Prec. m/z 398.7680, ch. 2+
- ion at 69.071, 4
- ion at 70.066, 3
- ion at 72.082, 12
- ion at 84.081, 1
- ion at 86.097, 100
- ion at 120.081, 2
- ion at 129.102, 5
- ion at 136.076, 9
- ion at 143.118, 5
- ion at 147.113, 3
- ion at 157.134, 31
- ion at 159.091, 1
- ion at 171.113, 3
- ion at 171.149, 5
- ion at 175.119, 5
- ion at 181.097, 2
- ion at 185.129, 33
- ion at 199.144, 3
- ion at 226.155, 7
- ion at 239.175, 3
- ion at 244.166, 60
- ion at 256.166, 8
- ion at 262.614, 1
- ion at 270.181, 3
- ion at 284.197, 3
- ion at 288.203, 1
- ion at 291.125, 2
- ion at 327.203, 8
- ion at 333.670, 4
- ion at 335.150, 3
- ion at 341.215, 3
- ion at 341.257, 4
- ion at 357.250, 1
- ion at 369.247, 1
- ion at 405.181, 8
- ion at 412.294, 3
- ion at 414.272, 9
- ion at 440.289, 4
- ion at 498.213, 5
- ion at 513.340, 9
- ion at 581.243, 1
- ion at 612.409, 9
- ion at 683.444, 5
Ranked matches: {"IAVVGIPK": "firm"}
Molecular formula: C38H69N9O9
Theoretical neutral mass: 795.5218 Da
Precursor mass error: -0.5 ppm
Share of listed intensity explained: 85%
Protein: ATP-dependent 6-phosphofructokinase (pfkA, Q0RHK8)
Organism: Frankia alni
Precursor neutral mass: 795.521 Da
Order not shown by the fragments: none
Fragment annotation: 147.11 = y1; 244.17 = y2; 357.25 = y3; 414.27 = y4; 513.34 = y5; 612.41 = y6; 683.44 = y7; 185.13 = b2; 284.20 = b3; 440.29 = b5; 129.10 = y1-H2O; 226.16 = y2-H2O; 157.13 = a2; 412.29 = a5; 143.12 = int(AV-CO); 171.11 = int(AV); 171.15 = int(VV-CO); 199.14 = int(VV); 256.17 = int(VVG); 270.18 = int(AVV); 327.20 = int(AVVG); 369.25 = int(VVGI); 70.07 = Imm-P; 72.08 = Imm-V; 84.08 = Imm-K-NH3; 86.10 = Imm-L/I

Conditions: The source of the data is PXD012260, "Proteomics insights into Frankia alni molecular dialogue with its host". Sample source (organism): Frankia alni ACN14a. Conditions of this sample: strain: ACN14a. The enzyme used for digestion was trypsin. Spectra were acquired on Q Exactive.